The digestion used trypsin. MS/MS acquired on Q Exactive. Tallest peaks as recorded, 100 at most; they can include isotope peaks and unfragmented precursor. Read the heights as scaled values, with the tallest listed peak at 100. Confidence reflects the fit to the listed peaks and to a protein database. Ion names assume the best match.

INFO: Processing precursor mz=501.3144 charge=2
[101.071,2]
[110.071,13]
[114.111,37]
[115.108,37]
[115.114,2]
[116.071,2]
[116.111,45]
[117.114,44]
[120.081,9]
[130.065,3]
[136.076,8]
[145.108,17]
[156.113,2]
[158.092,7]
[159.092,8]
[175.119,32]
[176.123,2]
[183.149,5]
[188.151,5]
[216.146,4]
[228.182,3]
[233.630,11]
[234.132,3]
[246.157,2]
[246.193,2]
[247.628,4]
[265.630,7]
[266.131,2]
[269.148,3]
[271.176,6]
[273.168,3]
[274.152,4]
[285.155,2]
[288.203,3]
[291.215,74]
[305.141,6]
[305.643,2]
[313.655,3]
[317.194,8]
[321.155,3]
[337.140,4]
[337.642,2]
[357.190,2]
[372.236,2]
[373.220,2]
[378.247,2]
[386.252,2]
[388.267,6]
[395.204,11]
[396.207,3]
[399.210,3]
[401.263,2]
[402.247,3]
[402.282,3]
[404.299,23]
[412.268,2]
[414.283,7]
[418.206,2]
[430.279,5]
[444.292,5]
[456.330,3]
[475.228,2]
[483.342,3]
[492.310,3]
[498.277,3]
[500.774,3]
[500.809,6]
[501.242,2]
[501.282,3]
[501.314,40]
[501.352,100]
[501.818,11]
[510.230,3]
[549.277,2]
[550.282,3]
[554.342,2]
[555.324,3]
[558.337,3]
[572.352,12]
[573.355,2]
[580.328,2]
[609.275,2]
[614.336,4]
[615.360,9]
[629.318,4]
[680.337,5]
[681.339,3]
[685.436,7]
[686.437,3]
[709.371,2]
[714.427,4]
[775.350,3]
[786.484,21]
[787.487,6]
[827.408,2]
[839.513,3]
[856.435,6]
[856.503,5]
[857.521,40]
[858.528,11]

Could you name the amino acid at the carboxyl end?
The residue is arginine (R).

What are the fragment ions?
175.12 = y1+ | 288.20 = y2+ | 444.29 = y4+ | 572.35 = y5+ | 685.44 = y6+ | 786.48 = y7+ | 216.15 = b1+ | 317.19 = b2+ | 430.28 = b3+ | 558.34 = b4+ | 615.36 = b5+ | 714.43 = b6+ | 158.09 = y1-NH3+ | 271.18 = y2-NH3+ | 555.32 = y5-NH3+ | 412.27 = b3-H2O+ | 188.15 = a1+ | 402.28 = a3+ | 686.44 = a6+ | 492.31 = prec-H2O++ | 501.31 = prec++ | 285.16 = internal QGV | 101.07 = imm. Q | 145.11 = whole tag | 114.11 = tag reporter | 115.11 = tag reporter | 115.11 = tag reporter | 116.11 = tag reporter | 117.11 = tag reporter | 176.12 = y1+ iso1 | 501.82 = prec++ iso1 | 573.36 = y5+ iso1 | 787.49 = y7+ iso1

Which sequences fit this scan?
[iTRAQ4plex]-ATIQGVLR
Est. probability: 99%

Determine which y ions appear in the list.
y1, y2, y4, y5, y6 and y7.

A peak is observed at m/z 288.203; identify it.
m/z 288.203, ion y2+, the last 2 residues (LR), charge 1+.

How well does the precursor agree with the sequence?
Computed m/z 501.3148, giving -0.9 ppm error.